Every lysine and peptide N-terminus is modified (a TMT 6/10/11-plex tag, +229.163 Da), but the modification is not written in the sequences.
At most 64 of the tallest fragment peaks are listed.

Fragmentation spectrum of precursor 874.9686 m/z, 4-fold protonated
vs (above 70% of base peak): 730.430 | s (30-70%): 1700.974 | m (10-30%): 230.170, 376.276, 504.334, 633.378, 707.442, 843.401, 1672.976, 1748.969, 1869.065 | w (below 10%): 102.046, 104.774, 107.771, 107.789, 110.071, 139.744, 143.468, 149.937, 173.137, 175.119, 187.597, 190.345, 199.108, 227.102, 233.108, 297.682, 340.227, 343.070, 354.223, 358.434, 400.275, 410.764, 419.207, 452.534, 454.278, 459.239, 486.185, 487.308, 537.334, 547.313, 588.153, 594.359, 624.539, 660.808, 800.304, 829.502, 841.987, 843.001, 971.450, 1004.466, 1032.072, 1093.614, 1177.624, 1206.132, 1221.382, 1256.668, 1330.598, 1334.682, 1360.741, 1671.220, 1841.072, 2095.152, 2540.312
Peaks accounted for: 730.430 -> y4, 1700.974 -> b12, 230.170 -> whole tag, 504.334 -> y2, 376.276 -> y1, 1869.065 -> b14, 707.442 -> b5, 633.378 -> y3, 1672.976 -> a12, 227.102 -> int(PE), 594.359 -> b4, 354.223 -> b5++, 2095.152 -> b16, 297.682 -> b4++, 2540.312 -> b21, 537.334 -> b3, 199.108 -> int(PE-CO), 1841.072 -> a14, 486.185 -> int(PESGD), 1093.614 -> b9, 547.313 -> b9++, 1177.624 -> b19++, 1206.132 -> b20++, 487.308 -> y2-NH3, 829.502 -> y5, 1334.682 -> b22++, 400.275 -> b2, 841.987 -> b12-H2O++, 410.764 -> b6++, 454.278 -> b7++, 110.071 -> imm(H)
Rank 1: LGHGLLSGEYSKPAPESGDGEQVPEQK (0.99)
Modified residues: only the fixed ones
Theoretical neutral mass: 3495.8454 Da
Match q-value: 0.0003

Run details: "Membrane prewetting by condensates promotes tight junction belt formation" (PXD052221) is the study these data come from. The material is from Canis lupus familiaris. Conditions of this sample: strain: MDCK-II. Digest: trypsin. MS/MS acquired on Orbitrap Fusion Lumos.